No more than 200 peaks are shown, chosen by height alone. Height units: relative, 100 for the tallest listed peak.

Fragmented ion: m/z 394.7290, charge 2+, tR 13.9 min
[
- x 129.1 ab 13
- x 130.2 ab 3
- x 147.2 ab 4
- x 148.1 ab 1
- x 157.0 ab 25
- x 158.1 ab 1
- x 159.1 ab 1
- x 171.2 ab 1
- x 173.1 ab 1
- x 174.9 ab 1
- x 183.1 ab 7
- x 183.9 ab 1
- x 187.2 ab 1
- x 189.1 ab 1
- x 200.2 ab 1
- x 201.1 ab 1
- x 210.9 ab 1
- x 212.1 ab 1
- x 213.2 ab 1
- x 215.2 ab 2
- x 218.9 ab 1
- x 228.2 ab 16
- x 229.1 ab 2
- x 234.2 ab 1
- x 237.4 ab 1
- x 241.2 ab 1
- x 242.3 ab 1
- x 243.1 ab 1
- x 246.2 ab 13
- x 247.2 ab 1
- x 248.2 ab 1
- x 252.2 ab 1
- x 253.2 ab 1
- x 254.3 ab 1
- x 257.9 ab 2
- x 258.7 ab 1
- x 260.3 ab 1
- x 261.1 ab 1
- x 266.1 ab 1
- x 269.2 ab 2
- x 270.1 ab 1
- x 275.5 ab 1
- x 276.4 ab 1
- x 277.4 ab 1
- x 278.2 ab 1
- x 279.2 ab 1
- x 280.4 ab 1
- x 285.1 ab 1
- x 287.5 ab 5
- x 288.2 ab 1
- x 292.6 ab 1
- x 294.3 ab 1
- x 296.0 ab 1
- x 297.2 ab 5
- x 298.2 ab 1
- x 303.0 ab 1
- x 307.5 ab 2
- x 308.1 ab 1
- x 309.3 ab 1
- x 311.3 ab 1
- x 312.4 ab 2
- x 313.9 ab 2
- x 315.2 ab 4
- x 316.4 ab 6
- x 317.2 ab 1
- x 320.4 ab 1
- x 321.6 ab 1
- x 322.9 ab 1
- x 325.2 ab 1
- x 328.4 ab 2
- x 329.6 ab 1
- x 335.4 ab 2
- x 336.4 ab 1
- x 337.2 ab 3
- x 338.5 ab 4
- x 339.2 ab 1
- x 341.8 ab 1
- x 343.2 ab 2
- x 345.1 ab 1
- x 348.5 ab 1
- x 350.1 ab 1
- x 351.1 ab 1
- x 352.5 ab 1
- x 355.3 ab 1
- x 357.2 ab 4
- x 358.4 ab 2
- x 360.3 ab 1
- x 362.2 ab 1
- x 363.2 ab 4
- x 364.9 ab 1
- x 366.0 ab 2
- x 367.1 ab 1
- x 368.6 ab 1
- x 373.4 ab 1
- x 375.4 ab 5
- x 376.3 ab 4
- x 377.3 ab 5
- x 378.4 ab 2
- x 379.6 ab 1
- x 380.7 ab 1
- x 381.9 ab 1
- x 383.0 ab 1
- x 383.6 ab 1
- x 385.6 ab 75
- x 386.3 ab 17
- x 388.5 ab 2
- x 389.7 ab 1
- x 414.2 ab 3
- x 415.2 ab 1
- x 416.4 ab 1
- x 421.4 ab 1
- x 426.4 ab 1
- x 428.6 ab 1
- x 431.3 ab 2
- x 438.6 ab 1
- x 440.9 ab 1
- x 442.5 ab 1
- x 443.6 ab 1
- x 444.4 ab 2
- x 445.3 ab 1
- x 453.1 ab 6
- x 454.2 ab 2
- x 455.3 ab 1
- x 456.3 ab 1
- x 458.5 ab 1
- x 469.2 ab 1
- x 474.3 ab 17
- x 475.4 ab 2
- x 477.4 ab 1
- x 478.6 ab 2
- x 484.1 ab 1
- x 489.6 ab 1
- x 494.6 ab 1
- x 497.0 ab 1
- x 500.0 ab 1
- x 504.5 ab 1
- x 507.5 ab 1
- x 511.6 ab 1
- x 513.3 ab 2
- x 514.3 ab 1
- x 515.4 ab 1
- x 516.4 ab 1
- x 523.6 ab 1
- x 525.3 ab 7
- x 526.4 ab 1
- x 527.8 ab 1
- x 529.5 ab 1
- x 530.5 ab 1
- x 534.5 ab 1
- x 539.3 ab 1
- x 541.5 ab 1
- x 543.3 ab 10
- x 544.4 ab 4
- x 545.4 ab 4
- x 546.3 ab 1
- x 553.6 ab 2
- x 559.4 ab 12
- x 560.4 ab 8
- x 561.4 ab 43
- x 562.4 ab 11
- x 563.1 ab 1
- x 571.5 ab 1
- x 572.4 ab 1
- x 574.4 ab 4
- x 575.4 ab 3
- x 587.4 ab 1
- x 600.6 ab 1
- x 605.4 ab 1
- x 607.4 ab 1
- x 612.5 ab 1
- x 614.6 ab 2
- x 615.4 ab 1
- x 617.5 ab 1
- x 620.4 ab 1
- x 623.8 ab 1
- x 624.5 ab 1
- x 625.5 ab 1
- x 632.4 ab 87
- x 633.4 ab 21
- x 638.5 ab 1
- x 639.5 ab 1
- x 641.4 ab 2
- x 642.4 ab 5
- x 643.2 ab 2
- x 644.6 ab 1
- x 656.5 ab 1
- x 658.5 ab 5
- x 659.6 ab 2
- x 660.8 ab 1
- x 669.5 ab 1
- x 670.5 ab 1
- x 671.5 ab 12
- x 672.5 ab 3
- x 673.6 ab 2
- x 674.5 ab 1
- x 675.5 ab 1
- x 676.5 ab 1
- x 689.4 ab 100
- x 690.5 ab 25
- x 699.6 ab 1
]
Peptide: VGASVEVK
Confidence in the match: firm
Formula: C34H61N9O12
Precursor mass error: -0.7 ppm
Matched intensity: 65%
Cleavages seen: 7 of 7
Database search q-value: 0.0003
From protein: Large ribosomal subunit protein bL12 (rplL, P02394)
Protein positions: 116-123
Taxon: Bacillus subtilis
Peptide ends: one end was not made by the enzyme
Peak identities:
a2 or y1-H2O	129.1
y1	147.2
b2	157.0
b3	228.2
y2	246.2
b4-H2O	297.2
b4	315.2
y3-H2O	357.2
y3	375.4
parent-H2O²⁺	385.6
b5	414.2
b5 isotope	415.2
y4	474.3
y4 isotope	475.4
b6-H2O	525.3
b6-H2O isotope	526.4
b6	543.3
y5	561.4
y5 isotope	562.4
y6	632.4
y6 isotope	633.4
b7	642.4
b7 isotope	643.2
y7	689.4
y7 isotope	690.5

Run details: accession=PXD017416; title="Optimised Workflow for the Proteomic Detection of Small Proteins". The biological material was derived from Bacillus subtilis subsp. subtilis str. 168. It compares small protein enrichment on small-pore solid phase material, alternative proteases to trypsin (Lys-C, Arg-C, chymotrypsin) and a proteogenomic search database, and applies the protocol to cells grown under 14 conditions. Recorded for this sample: strain: 168 trp+; material: cells (intracellular proteins); extract: Arg-C digest; method: LTQ Orbitrap Elite, CID. The protease used was trypsin. Fragmentation | CID. Fragments were measured at unit resolution, so match them within 0.5 m/z.